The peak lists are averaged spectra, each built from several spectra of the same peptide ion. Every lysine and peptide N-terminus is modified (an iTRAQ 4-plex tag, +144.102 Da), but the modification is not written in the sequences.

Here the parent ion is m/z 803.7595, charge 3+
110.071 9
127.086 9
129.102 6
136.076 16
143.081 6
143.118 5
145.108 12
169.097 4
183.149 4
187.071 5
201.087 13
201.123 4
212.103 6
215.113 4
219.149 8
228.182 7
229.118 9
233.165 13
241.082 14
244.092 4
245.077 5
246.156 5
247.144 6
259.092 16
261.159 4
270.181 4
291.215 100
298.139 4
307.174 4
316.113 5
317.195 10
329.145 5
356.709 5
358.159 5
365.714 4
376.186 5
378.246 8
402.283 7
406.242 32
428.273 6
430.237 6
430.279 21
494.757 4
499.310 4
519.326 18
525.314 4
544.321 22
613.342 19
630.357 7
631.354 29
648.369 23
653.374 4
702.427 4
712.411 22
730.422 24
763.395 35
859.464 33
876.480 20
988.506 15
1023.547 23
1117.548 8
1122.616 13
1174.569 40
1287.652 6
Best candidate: TAINSVEEEGIVFIDEIDK
Confidence: high, 99%
Mods: only the fixed ones
Chemical formula: C101[13C]6H173N23[15N]2O37
Backbone bonds with an ion: 18 of 18
Residues whose order the peaks leave open: none
Peak labels:
- 291.215: y(1)+ +K
- 406.242: y(2)+ +D
- 519.326: y(3)+ +I
- 648.369: y(4)+ +E
- 763.395: y(5)+ +D
- 876.480: y(6)+ +I
- 1023.547: y(7)+ +F
- 1122.616: y(8)+ +V
- 246.156: b(1)+ +T
- 317.195: b(2)+ +A
- 430.279: b(3)+ +I
- 544.321: b(4)+ +N
- 631.354: b(5)+ +S
- 730.422: b(6)+ +V
- 859.464: b(7)+ +E
- 988.506: b(8)+ +E
- 1117.548: b(9)+ +E
- 1174.569: b(10)+ +G
- 1287.652: b(11)+ +I
- 630.357: y(4)-H2O+
- 613.342: b(5)-H2O+
- 712.411: b(6)-H2O+
- 402.283: a(3)+
- 702.427: a(6)+
- 187.071: int(EG)
- 201.123: int(VE-CO)
- 219.149: int(VF-CO)
- 229.118: int(VE)
- 233.165: int(FI-CO)
- 241.082: int(EE-H2O)
- 245.077: int(DE)
- 247.144: int(VF)
- 259.092: int(EE)
- 261.159: int(FI)
- 270.181: int(GIV)
- 316.113: int(EEG)
- 358.159: int(VEE)
- 376.186: int(FID)
- 145.108: intact tag

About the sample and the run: The sample material stems from Plasmodium falciparum. Tandem mass spectra were obtained by HCD.